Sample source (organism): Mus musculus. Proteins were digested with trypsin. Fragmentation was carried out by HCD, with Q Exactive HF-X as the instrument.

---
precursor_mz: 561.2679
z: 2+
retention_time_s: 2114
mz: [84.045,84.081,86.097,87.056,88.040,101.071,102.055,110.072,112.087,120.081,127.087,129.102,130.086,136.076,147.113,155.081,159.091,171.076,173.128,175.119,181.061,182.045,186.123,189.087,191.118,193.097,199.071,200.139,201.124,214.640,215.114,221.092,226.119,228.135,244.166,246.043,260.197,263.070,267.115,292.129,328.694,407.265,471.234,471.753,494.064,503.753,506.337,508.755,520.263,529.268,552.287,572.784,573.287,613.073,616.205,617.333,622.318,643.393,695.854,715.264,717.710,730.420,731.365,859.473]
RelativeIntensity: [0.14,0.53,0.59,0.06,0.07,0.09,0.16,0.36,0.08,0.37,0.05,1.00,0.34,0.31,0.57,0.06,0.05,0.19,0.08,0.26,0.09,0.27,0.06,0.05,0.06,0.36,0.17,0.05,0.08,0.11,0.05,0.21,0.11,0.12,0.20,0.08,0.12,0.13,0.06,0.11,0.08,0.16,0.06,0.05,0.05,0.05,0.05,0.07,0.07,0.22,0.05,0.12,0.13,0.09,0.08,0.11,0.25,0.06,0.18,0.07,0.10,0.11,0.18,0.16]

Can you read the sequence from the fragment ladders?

Charge 2+ and m/z 561.2679 put the neutral mass of the precursor at 1120.521 Da.

y series | from C-terminus | start H2O + H+ (19.018):
y1 147.113: +128.095 = K
y2 260.197: +113.084 = L/I
y3 407.265: +147.068 = F
y4 506.337: +99.072 = V
y5 643.393: +137.056 = H
y6 730.420: +87.027 = S
y7 859.473: +129.053 = E
From the last y ion up to MH+: 262.06 = a gap, perhaps D + M(+15.99)

b ladder, starting at 1.007 for a proton, read from the N-terminus:
b2 263.070: +262.063 = a gap, perhaps D + M(+15.99), or M + M
b(n) 616.205: +353.135 = a stretch that the mass alone does not identify
b(n) 715.264: +99.059 = V
From the final b ion to the full peptide (MH+, water subtracted): 388.25 = a stretch that the mass alone does not identify

What the steps support is [gap 262.063]ESHVFLK; they leave the rest open. L = Leu or Ile.

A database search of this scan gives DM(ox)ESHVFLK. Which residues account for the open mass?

262.063 = DM(ox) (calculated 262.062)
Its calculated mass is 1120.522 Da, and the precursor gives 1120.521.

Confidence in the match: 0.99
Ion assignments: 84.05 (imm E-H2O); 84.08 (imm K-NH3); 86.10 (imm L/I); 88.04 (a1); 102.06 (imm E); 110.07 (imm H); 120.08 (imm F); 129.10 (y1-H2O); 130.09 (y1-NH3); 147.11 (y1); 199.07 (b2-CH4SO); 260.20 (y2); 263.07 (b2); 407.27 (y3); 471.23 (internal SHVF); 471.75 (y8-CH4SO(2+)); 503.75 (y8(2+)); 506.34 (y4); 529.27 (precursor-CH4SO(2+)); 616.21 (b5); 643.39 (y5); 715.26 (b6); 730.42 (y6); 859.47 (y7)